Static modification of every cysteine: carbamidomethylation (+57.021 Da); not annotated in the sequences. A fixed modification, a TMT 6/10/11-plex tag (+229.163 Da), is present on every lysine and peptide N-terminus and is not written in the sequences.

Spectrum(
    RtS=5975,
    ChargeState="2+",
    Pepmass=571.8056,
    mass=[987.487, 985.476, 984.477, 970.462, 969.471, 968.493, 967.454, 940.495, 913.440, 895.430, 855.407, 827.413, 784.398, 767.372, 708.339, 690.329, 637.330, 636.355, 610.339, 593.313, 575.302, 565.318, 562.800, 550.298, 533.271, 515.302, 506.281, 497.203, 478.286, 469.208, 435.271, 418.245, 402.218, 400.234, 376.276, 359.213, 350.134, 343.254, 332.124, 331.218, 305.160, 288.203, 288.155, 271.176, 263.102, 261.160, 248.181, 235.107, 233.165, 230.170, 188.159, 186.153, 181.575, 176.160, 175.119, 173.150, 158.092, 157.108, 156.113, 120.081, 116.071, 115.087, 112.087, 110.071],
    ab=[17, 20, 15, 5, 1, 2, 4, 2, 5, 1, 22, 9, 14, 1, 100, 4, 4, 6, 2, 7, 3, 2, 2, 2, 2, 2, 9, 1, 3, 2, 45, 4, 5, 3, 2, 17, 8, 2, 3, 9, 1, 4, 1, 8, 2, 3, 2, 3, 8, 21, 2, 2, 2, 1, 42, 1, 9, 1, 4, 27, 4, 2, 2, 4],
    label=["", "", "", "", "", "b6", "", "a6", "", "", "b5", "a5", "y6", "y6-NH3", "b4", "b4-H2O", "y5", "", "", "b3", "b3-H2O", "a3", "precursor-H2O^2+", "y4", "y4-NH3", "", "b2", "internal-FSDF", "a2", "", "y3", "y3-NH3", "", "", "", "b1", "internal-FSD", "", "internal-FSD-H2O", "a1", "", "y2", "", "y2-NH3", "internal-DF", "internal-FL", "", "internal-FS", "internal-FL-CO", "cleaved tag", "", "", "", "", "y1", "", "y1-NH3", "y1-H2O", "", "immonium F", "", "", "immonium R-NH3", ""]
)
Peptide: EFSDFLR (almost certain, 98%)
Molecular formula: C50[13C]4H80N11[15N]O15
Intensity explained: 78%
Bond coverage: 6 of 6
Protein match: Structural maintenance of chromosomes flexible hinge domain-containing protein 1 (Smchd1, Q6P5D8)
Residues: 1241-1247
Protein's organism: Mus musculus
Measured neutral mass: 1141.597 Da

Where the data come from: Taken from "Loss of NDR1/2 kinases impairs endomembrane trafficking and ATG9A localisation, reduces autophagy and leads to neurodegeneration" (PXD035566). The sample originates from Mus musculus. Conditions of this sample: strain: C57BL/6J background; material: hippocampus; time: postnatal day 20; extract: total proteome (phospho-enrichment flow-through), high-pH reversed-phase fraction; tmt mix: 5 control and 5 Ndr1/2 double knockout hippocampi; fraction: high-pH fraction 4. The proteins were cleaved with trypsin. Instrument: Orbitrap Eclipse (fragmentation by HCD).